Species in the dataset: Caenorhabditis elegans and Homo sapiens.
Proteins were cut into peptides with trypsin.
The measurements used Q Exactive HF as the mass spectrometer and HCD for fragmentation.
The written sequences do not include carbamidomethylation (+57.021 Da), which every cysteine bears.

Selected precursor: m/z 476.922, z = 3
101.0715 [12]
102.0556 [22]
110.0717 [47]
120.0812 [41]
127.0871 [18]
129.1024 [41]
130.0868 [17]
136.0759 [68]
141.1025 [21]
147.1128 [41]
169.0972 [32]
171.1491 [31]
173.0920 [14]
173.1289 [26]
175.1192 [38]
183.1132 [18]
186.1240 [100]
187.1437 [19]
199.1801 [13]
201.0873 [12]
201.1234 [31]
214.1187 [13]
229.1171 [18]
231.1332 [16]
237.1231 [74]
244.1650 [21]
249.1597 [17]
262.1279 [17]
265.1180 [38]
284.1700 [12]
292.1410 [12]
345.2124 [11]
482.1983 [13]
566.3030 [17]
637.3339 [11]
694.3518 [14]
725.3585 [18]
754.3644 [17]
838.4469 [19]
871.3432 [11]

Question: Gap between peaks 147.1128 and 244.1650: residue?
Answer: The step is 97.0522; proline (P) has residue mass 97.0528 and matches it.

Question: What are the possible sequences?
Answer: NVTYLLDGAHTPK
Certainty: 99%

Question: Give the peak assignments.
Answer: 147.11 -> y1, 244.17 -> y2, 345.21 -> y3, 725.36 -> y7, 838.45 -> y8, 214.12 -> b2, 129.10 -> y1-H2O, 130.09 -> y1-NH3, 186.12 -> a2, 110.07 -> imm. H, 136.08 -> imm. Y

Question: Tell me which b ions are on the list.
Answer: b2.